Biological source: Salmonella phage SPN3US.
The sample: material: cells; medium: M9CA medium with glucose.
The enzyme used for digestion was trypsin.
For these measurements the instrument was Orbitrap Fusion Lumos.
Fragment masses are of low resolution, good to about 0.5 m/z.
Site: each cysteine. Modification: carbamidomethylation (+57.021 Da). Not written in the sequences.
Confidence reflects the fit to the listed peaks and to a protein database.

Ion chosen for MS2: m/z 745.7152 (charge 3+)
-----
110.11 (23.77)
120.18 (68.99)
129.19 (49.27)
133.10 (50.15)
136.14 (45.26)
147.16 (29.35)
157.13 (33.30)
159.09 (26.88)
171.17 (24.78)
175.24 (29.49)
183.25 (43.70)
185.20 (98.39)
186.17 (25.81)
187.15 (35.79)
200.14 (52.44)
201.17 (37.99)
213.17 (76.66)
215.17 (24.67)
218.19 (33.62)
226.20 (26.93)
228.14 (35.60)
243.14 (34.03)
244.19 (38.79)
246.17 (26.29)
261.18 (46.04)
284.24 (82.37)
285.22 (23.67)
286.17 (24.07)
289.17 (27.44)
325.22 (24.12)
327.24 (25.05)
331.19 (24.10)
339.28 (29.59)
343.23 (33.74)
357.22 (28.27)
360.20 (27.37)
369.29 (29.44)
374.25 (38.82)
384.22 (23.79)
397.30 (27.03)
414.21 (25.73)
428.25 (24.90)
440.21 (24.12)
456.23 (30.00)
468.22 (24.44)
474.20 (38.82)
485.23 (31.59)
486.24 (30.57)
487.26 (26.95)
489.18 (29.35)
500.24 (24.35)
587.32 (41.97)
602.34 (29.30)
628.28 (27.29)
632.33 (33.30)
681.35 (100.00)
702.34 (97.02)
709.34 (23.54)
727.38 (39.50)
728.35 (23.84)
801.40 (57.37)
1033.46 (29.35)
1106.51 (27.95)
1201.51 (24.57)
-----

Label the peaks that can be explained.
y1+ +K at 147.16 | y2+ +A at 218.19 | y3+ +A at 289.17 | y4+ +A at 360.20 | y5+ +N at 474.20 | y6+ +L at 587.32 | y7+ +D at 702.34 | y8+ +V at 801.40 | y12+ at 1201.51 | b2+ +LV at 213.17 | b3+ +A at 284.24 | b4+ +I at 397.30 | y2-H2O+ at 200.14 | y5-H2O+ at 456.23 | a2+ at 185.20 | a4+ at 369.29 | immonium F at 120.18

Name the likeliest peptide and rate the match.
{"LVAIGCFCIGTNQVDLNAAAK": "confident, 99%"}

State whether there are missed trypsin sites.
No.

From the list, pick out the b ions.
b2, b3 and b4.

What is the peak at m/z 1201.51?
The peak at m/z 1201.51 is the ion y12+, which here means the last 12 residues (GTNQVDLNAAAK), charge 1+.

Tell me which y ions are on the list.
y1, y2, y3, y4, y5, y6, y7, y8 and y12.